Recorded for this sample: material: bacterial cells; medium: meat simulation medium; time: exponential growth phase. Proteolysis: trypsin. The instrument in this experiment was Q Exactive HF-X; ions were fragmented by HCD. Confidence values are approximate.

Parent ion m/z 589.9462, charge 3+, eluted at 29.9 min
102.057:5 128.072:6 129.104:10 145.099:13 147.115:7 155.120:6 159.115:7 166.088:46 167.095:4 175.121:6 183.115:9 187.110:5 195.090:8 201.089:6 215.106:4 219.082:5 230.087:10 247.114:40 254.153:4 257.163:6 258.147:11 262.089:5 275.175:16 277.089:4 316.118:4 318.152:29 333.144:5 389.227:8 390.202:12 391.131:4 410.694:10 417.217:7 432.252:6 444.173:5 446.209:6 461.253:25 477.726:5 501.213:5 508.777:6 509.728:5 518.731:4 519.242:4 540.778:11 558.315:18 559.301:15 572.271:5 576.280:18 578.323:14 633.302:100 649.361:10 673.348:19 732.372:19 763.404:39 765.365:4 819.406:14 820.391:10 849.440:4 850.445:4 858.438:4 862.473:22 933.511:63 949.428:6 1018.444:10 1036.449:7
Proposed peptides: {"KGEMINM(+15.99)ESVGN(+0.98)GQTR": "99%"}
Modifications: oxidation on M7 and deamidation on N12
Elemental formula: C69H118N22O28S2
Intensity explained: 34%
Backbone bonds with an ion: 10 of 15
Measured neutral mass: 1766.817 Da
Order not shown by the fragments: K1-M4, G13-T15
Fragment annotation:
102.057: Imm-E
175.121: y(1)
391.131: internal NM(+15.99)E
410.694: b(7)^2
446.209: b(4)
461.253: y(4)
509.728: b(9)-18^2
518.731: b(9)^2
559.301: b(5)
576.280: y(5)
633.302: y(6)
673.348: b(6)
732.372: y(7)
819.406: y(8)
949.428: b(8)
1018.444: b(9)-18
1036.449: b(9)